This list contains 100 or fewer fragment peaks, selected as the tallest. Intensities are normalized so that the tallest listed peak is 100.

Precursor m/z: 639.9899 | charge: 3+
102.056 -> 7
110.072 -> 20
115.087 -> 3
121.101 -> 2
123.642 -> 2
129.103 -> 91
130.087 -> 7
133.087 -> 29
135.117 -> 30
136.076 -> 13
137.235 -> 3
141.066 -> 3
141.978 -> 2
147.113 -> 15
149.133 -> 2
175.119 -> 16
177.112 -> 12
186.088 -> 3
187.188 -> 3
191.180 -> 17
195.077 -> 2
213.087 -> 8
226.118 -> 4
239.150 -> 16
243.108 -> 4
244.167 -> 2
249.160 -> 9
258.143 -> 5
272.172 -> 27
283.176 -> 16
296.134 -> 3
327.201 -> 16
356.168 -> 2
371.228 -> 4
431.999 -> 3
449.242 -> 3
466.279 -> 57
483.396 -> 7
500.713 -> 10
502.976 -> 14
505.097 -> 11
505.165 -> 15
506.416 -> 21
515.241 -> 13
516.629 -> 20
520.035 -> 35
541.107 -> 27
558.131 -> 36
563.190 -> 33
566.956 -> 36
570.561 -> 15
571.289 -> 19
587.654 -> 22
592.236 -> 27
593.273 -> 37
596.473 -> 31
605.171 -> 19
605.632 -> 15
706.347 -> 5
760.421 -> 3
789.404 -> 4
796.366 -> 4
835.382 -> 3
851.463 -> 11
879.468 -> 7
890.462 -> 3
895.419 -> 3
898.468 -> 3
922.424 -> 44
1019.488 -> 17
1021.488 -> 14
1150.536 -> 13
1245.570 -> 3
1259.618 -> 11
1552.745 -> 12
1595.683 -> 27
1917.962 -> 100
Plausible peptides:
  KATTTAVSHVSESTAASGGR, probability 90%
Modified residues: none | Explained intensity: 20% | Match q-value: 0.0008 | Protein match: RNA-editing complex protein MP81 (25N14.30, Q586L9) | Location: 162-181 | Order not shown by the fragments: K1-V7, S13-G19
Matched peaks: 102.056 imm(E); 110.072 imm(H); 175.119 y1; 283.176 b3-18; 449.242 b9^2; 706.347 y8; 760.421 b8; 835.382 y9; 879.468 b9-18; 922.424 y10; 1021.488 y11; 1245.570 y13; 1917.962 precursor

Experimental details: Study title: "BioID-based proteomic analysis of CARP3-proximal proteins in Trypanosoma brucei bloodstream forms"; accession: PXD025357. Origin (species): Trypanosoma brucei. Conditions of this sample: material: cells; time: bloodstream form. Protease: trypsin. The instrument was Q Exactive. Fragment peaks have been charge-reduced to 1+ wherever their charge could be determined.